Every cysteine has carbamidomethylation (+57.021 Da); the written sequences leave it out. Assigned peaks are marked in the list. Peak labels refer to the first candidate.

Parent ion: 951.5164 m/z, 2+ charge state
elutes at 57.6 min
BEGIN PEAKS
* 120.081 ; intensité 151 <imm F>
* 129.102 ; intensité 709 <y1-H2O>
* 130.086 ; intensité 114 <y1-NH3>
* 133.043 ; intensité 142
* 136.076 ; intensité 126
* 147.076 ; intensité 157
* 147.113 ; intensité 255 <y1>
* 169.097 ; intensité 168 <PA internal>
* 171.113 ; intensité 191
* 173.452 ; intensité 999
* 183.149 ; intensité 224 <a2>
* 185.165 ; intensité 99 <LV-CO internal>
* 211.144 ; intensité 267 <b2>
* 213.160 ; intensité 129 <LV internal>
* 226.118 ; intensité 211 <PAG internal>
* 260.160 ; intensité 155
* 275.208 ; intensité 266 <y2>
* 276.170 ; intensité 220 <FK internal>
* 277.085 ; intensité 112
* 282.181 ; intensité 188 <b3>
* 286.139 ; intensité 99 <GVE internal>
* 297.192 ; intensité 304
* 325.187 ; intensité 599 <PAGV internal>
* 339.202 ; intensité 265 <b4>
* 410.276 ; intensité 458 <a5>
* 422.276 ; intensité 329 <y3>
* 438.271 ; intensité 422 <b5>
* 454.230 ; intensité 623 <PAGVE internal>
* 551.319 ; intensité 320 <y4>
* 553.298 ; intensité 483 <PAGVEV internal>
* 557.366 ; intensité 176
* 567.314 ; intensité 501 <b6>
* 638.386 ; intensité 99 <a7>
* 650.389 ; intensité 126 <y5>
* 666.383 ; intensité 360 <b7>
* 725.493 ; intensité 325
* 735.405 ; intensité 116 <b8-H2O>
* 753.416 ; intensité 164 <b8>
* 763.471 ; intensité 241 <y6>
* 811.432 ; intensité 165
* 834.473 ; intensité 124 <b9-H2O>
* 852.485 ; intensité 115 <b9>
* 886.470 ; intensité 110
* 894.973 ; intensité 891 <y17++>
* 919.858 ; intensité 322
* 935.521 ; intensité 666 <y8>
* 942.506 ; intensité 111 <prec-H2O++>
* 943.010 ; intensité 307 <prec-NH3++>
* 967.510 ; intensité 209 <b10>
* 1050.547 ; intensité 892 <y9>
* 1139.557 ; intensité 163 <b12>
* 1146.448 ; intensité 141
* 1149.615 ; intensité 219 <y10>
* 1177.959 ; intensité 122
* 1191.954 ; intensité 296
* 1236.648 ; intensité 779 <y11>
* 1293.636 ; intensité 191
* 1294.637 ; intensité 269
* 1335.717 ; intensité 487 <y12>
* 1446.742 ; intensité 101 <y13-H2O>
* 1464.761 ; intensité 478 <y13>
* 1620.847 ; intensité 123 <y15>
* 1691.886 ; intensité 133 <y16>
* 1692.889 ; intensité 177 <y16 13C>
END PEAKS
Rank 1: IPAGVEVSVN(+0.98)GDLVEFKK
Probability: 99%
Alternative assignments: -
Chemical formula: C86H140N20O28
Explained intensity: 77%
Backbone bonds with an ion: 16 of 17
Taxon: Sulfurospirillum multivorans
Neutral mass: 1901.018 Da
Order not fixed by the main ion series: G11-D12

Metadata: The study's record names Sulfurospirillum multivorans and Sulfurospirillum cavolei NBRC 109482. Cells lysed by bead mill; crude extract run briefly into SDS gel, band excised, reduced, alkylated, trypsin digested, ZipTip desalted; nano-LC C18 90 min gradient, Orbitrap Fusion DDA with HCD. The sample: material: cells; extract: crude extract, short SDS gel cleanup. The sample was digested using trypsin. Mass spectrometer Orbitrap Fusion, fragmentation HCD.